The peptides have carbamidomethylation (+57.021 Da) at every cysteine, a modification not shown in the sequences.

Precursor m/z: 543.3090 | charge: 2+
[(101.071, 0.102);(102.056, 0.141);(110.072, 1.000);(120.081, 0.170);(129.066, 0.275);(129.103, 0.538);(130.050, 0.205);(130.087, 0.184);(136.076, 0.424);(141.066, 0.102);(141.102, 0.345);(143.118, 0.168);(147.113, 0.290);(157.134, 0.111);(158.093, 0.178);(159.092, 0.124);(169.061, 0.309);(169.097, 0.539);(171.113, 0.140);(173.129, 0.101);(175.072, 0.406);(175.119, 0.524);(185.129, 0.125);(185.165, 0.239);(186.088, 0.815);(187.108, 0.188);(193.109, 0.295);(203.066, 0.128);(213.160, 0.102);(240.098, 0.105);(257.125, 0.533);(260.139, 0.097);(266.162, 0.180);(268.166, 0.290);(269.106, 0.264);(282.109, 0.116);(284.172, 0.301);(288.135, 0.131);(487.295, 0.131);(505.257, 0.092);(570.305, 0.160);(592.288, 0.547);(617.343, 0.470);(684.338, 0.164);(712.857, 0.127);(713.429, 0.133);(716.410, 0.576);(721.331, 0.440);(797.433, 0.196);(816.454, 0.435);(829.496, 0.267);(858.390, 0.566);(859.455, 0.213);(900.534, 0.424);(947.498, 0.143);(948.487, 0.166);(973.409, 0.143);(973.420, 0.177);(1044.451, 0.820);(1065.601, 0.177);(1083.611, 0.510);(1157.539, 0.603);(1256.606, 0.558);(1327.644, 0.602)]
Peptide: GQALVGYLHK
Confidence: 99%
Mods: none; Elemental formula: C50H80N14O13; Monoisotopic mass: 1084.6029 Da; Precursor mass error: +0.5 ppm; Matched intensity: 35%; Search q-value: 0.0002; Protein's organism: Trypanosoma brucei; Residues the ladder does not order: G1-Q2, G6-L8
Peak labels: 101.07 Q immonium, 110.07 H immonium, 129.10 y1-H2O, 130.09 y1-NH3, 136.08 Y immonium, 147.11 y1, 158.09 a2, 169.06 b2-NH3, 186.09 b2, 240.10 b3-NH3, 257.13 b3, 266.16 y2-H2O, 284.17 y2, 617.34 y5, 716.41 y6, 829.50 y7, 900.53 y8

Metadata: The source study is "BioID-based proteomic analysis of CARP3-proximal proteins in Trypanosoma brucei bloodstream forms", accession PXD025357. The sample comes from Trypanosoma brucei. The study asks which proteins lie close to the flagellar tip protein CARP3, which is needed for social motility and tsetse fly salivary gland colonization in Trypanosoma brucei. Recorded for this sample: material: cells; time: bloodstream form. Cleavage enzyme: trypsin. Run on Q Exactive. The peak lists were processed by MaxQuant, which moves fragments of known charge to their 1+ m/z.